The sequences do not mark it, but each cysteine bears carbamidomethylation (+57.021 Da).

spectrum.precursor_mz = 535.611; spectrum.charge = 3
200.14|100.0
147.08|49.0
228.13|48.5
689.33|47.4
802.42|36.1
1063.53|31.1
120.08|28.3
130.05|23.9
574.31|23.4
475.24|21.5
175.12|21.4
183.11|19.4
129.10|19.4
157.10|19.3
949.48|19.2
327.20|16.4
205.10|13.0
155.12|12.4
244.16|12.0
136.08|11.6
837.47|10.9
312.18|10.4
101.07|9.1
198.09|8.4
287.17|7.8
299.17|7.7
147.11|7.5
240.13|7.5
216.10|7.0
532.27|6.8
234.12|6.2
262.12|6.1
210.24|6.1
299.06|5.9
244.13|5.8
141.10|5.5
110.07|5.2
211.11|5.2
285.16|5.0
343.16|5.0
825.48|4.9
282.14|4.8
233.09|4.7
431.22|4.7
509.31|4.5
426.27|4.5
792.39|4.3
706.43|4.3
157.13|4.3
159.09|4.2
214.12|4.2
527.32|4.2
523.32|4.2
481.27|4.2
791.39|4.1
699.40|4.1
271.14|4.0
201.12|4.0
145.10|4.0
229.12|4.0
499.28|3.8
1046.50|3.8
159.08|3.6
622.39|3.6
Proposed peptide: NLASGVNFLDVYHR (confident, 99%)
Modified residues: none; Theoretical neutral mass: 1603.8107 Da; Intensity explained: 64%; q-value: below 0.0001; Stretches of unproven order: N1-L2, S4-V6
Assignments: 110.07 [imm H], 120.08 [imm F], 129.10 [internal GV-CO], 136.08 [imm Y], 157.10 [internal GV], 159.08 [internal AS], 175.12 [y1], 198.09 [internal ASG-H2O], 200.14 [a2], 201.12 [internal LD-CO], 211.11 [b2-NH3], 214.12 [internal VN], 216.10 [internal ASG], 228.13 [b2], 229.12 [internal LD], 234.12 [internal NF-CO], 244.13 [internal SGV], 262.12 [internal NF], 271.14 [internal GVN], 282.14 [b3-NH3], 299.17 [b3], 312.18 [y2], 475.24 [y3], 532.27 [y8²⁺], 574.31 [y4], 689.33 [y5], 802.42 [y6], 949.48 [y7], 1046.50 [y8-NH3], 1063.53 [y8]

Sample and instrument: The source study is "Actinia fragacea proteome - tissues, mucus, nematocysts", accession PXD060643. This sample is of Actinia fragacea origin. Sample details: material: nematocysts; extract: SDT buffer protein extract, trypsin digest. Cleavage enzyme: trypsin. Acquisition instrument: Q Exactive HF.